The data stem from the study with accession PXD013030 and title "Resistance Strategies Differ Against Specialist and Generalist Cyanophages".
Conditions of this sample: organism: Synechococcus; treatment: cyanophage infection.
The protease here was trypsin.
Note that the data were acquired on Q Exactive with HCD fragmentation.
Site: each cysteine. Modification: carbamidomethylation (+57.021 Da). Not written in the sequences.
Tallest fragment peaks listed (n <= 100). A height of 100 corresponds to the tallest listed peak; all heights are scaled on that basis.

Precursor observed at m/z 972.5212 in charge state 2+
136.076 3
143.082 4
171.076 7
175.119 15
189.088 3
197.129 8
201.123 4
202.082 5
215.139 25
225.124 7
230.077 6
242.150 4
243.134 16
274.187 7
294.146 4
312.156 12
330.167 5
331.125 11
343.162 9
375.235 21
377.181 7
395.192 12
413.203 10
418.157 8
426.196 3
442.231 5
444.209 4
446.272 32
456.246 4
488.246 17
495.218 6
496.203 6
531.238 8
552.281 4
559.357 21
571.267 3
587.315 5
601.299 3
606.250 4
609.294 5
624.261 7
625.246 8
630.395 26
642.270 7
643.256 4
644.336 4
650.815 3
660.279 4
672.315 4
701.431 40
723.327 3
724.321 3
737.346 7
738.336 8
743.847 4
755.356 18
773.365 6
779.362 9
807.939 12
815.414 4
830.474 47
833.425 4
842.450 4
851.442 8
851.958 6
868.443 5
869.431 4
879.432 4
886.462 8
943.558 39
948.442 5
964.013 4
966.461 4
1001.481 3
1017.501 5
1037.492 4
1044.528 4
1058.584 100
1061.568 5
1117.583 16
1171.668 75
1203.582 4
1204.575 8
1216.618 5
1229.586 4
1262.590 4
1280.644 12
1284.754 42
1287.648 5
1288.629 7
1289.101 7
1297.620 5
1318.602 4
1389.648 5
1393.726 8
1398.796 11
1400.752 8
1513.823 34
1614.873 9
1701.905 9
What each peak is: 175.119 y1 +R | 274.187 y2 +V | 375.235 y3 +T | 446.272 y4 +A | 559.357 y5 +L | 630.395 y6 +A | 701.431 y7 +A | 830.474 y8 +E | 943.558 y9 +L | 1058.584 y10 +D | 1171.668 y11 +L | 1284.754 y12 +L | 1398.796 y13 +N | 1513.823 y14 +N(deam) | 1614.873 y15 +T | 807.939 y15^2 | 1701.905 y16 +S | 243.134 b2 +EL | 330.167 b3 +S | 660.279 b6 +TN(deam)N | 773.365 b7 +L | 1001.481 b9 +LD | 842.450 y16-H2O^2 | 225.124 b2-H2O | 312.156 b3-H2O | 413.203 b4-H2O | 642.270 b6-H2O | 643.256 b6-NH3 | 755.356 b7-H2O | 868.443 b8-H2O | 869.431 b8-NH3 | 1297.620 b12-NH3 | 215.139 a2 | 964.013 precursor-NH3^2 | 143.082 internal AA | 171.076 internal ST-H2O | 189.088 internal ST | 201.123 internal LS | 202.082 internal N(deam)N-CO | 230.077 internal N(deam)N | 331.125 internal TN(deam)N | 343.162 internal N(deam)NL | 418.157 internal STN(deam)N | 444.209 internal TN(deam)NL | 456.246 internal N(deam)NLL
Peptide: ELSTN(deam)NLLDLEAALATVR - 95%
Elemental formula: C83H142N22O31
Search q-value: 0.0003
Order not shown by the fragments: E1-L2